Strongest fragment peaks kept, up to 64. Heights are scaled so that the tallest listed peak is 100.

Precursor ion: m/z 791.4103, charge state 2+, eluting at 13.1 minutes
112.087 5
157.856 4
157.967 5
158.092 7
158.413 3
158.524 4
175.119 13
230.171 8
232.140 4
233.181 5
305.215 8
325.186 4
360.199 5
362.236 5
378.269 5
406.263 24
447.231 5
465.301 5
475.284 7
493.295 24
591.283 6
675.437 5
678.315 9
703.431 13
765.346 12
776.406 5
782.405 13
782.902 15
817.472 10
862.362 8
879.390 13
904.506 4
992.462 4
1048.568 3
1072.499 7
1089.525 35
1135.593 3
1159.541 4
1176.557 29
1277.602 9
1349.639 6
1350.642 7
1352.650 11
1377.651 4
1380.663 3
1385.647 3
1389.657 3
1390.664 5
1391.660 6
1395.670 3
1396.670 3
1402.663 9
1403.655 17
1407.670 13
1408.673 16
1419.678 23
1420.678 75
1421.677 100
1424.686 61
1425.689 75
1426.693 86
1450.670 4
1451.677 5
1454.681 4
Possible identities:
#1 [TMTpro]-TSPLNSSGSSQGR, confident, 99%
Modified residues: a TMTpro tag on the N-terminus
Theoretical neutral mass: 1580.8079 Da
Mass error: -1.2 ppm
Matched intensity: 35%
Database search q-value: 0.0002
Source protein: Poly(A) polymerase alpha (PAPOLA, P51003)
Residues: 544-556
Neutral mass: 1580.806 Da
Order not shown by the fragments: P3-L4, G8-S9
Matched peaks: 112.087 = imm(R-NH3), 158.092 = y1-NH3, 175.119 = y1, 232.140 = y2, 305.215 = whole tag, 325.186 = internal PLN, 360.199 = y3, 378.269 = a1, 406.263 = b1, 447.231 = y4, 465.301 = a2, 475.284 = b2-H2O, 493.295 = b2, 591.283 = y6, 675.437 = a4, 678.315 = y7, 703.431 = b4, 765.346 = y8, 782.405 = parent-H2O++, 782.902 = parent-NH3++, 817.472 = b5, 862.362 = y9-NH3, 879.390 = y9, 904.506 = b6, 1072.499 = y11-NH3, 1089.525 = y11, 1135.593 = b9, 1159.541 = y12-NH3, 1176.557 = y12, 1390.664 = b12-NH3, 1391.660 = b12-NH3 isotope

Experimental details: Material from Homo sapiens was analysed. Conditions of this sample: material: cells. Proteolysis: trypsin. Fragment ions were generated by HCD.